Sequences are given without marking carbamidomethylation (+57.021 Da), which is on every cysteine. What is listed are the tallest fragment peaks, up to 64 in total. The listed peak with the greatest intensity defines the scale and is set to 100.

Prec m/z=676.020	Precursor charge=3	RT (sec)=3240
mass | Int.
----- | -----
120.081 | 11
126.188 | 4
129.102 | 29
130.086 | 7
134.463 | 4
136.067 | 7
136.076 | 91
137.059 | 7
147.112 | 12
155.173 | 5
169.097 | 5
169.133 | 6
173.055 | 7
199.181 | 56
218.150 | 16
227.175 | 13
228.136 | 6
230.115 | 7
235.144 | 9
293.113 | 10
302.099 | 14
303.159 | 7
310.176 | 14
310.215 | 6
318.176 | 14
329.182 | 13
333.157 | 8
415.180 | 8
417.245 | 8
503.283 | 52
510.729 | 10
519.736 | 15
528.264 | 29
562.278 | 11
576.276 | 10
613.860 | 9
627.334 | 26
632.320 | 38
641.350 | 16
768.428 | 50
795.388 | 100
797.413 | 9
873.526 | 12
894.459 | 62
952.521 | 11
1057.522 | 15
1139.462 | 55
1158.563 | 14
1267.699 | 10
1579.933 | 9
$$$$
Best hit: IIGDELVQTYVYEGVEAK (confident, 99%)
Calculated mass: 2025.0306 Da
Intensity explained: 64%
Bond coverage: 11 of 17
Organism: Homo sapiens
Order not shown by the fragments: G3-E5, V7-Q8, G14-E16
Peak identities:
  147.11 y1
  218.15 y2
  503.28 y5
  632.32 y6
  795.39 y7
  894.46 y8
  1057.52 y9
  1158.56 y10
  227.18 b2
  528.26 b5
  641.35 b6
  129.10 y1-18
  130.09 y1-17
  329.18 y3-18
  199.18 a2
  173.06 int(GD)
  228.14 int(VQ)
  230.12 int(QT)
  293.11 int(YE)
  302.10 int(GDE)
  415.18 int(IGDE)
  136.08 immonium Y

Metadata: The origin of the sample is Homo sapiens. The spectra were recorded with HCD fragmentation.